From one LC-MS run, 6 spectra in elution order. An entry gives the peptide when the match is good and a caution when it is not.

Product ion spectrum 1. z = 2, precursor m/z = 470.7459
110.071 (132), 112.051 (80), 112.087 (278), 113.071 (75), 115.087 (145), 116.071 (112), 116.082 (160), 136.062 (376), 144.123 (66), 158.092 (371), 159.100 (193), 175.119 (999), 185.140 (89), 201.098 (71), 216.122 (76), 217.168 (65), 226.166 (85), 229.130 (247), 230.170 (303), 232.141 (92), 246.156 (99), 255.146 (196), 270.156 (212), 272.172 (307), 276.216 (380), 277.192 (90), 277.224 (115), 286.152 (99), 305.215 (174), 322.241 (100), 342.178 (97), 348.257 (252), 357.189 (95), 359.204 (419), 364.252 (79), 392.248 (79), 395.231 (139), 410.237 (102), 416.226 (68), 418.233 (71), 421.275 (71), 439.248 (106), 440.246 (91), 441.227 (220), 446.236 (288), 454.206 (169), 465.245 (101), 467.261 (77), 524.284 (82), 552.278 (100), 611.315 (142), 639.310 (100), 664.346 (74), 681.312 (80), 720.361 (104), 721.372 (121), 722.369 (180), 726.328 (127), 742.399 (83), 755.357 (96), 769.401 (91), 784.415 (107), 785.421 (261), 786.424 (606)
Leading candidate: no confident match

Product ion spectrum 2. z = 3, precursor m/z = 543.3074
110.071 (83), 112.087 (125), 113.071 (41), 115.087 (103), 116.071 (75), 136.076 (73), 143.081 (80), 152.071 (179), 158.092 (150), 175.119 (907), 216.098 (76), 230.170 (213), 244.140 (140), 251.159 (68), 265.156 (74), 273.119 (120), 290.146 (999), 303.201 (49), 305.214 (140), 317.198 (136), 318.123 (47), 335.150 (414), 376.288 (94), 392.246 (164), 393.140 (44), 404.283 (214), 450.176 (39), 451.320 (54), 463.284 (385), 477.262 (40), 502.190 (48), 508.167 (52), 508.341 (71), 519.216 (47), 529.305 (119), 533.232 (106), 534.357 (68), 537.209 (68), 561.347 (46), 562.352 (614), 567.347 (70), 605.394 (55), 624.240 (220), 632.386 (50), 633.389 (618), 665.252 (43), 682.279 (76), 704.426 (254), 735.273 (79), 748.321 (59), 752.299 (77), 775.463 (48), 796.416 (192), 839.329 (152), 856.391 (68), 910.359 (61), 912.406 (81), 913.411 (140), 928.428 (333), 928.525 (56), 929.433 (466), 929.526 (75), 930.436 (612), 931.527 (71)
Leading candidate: unassigned

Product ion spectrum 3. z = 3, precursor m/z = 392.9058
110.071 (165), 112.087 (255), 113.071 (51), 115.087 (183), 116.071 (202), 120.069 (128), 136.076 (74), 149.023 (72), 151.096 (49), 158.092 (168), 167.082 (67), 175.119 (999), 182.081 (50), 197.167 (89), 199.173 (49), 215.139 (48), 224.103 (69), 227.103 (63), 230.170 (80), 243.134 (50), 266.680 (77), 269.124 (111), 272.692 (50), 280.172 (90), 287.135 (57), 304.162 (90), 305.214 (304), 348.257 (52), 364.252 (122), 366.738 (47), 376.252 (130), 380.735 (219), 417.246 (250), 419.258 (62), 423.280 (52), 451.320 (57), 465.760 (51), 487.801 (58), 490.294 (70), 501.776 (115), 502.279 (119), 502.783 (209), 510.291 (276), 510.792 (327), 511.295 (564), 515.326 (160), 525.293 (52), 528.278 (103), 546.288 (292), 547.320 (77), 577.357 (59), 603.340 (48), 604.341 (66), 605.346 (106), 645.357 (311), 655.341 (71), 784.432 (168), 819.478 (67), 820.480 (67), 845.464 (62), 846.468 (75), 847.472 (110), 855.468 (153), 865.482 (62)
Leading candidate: (+304.21)-ARVELER
How sure: 0.98
Alternative assignments: none found
Mods: a TMTpro tag on the N-terminus
Theoretical neutral mass: 1175.6947 Da
Matched intensity: 42%
Cleavages seen: 6 of 6
Peak labels: {"175.119": "y1", "645.357": "y5", "305.214": "cleaved tag", "546.288": "y4", "112.087": "imm R-NH3", "417.246": "y3", "380.735": "b4++", "158.092": "y1-NH3", "784.432": "y6-NH3", "515.326": "b2-NH3", "376.252": "b1", "528.278": "y4-H2O", "304.162": "y2", "266.680": "b2++", "287.135": "y2-NH3", "348.257": "a1"}

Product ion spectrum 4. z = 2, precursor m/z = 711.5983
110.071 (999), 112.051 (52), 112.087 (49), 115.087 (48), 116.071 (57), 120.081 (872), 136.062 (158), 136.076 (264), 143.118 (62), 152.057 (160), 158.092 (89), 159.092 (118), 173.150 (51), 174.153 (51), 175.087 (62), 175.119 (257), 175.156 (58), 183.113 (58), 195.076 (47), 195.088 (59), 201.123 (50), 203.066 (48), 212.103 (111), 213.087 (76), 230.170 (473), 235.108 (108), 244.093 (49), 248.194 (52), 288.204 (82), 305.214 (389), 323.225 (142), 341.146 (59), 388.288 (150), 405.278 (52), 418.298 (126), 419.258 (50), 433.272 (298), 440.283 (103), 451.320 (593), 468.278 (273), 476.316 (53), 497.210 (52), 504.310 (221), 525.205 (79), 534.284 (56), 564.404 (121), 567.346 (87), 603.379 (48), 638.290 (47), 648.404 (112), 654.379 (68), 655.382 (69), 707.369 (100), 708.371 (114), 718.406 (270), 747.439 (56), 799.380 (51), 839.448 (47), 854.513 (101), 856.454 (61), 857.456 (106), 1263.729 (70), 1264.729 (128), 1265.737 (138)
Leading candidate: none found

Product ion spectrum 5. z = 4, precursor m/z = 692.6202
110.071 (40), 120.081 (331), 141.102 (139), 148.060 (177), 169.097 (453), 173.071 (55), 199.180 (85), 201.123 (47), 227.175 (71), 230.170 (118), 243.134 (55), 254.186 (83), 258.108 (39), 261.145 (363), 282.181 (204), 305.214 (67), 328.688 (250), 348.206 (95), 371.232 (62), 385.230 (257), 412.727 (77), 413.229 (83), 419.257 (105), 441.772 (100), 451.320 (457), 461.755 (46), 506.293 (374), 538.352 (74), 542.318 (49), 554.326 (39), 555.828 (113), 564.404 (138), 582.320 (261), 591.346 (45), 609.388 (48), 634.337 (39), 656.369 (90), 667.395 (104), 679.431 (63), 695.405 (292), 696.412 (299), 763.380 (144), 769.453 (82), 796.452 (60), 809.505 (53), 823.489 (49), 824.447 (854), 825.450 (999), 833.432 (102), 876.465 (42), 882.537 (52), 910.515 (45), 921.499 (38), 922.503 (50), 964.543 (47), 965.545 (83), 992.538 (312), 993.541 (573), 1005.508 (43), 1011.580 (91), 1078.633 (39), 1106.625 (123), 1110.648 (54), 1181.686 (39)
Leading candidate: unknown
Some peaks fit a peptide that may have been co-isolated: (+304.21)-HVDLLEVAQETDGFSGSDLK(+304.21), charge 4, m/z 692.87; its peaks: y1 451.320, y2 564.404, b3 656.369, y3 679.431, b4 769.453, y5 823.489, b5 882.537, y6 910.515, b6 1011.580, b7 1110.648, b8 1181.686

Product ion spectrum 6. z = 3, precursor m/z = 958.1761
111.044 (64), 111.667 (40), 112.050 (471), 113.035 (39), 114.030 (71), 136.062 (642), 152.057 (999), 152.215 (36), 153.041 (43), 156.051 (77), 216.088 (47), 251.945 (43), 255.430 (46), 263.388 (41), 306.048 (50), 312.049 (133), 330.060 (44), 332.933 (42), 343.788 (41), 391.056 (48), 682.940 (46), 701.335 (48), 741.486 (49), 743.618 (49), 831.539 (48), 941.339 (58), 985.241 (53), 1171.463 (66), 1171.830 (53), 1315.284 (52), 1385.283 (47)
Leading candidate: unassigned

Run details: Sampled organism(s): Homo sapiens. The protease here was trypsin. Data were collected with HCD fragmentation on Orbitrap Exploris 480.